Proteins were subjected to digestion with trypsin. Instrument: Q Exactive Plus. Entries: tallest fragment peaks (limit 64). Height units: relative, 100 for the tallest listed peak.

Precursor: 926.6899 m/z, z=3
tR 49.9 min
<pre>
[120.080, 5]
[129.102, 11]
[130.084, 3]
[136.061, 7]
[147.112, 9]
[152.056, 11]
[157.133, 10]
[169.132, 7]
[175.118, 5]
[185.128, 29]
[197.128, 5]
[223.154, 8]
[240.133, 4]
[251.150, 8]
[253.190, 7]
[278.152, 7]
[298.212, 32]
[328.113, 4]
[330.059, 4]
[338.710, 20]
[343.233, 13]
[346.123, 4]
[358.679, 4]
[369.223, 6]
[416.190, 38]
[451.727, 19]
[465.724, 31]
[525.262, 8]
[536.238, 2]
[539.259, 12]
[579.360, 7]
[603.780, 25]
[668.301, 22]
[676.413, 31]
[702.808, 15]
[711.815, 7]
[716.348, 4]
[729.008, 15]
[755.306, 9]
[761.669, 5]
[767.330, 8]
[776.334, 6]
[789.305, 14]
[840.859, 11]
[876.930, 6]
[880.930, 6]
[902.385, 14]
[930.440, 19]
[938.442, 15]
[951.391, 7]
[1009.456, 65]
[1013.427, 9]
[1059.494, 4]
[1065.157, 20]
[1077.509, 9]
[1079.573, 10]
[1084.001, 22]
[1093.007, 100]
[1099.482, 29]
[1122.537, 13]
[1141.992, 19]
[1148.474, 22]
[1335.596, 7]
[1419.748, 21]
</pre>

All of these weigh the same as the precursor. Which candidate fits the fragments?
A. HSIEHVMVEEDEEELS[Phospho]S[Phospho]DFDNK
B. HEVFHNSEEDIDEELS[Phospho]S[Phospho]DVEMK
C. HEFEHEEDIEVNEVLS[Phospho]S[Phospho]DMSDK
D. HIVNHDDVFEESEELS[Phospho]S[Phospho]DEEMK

HIVNHDDVFEESEELS[Phospho]S[Phospho]DEEMK, option D.

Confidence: fairly confident, 95%
Peaks accounted for: imm. F = 120.080; y1-H2O = 129.102; y1-NH3 = 130.084; y1 = 147.112; a2 = 223.154; b2 = 251.150; y2 = 278.152; internal EES-H2O = 328.113; internal EES = 346.123; b6++ = 358.679; b7++ = 416.190; b8++ = 465.724; y4 = 536.238; b9++ = 539.259; b10++ = 603.780; b11++ = 668.301; b12-H2O++ = 702.808; b12++ = 711.815; b6 = 716.348; b13-H2O++ = 767.330; b13++ = 776.334; b14++ = 840.859; b8 = 930.440; b9-H2O = 1059.494; b9 = 1077.509; b11 = 1335.596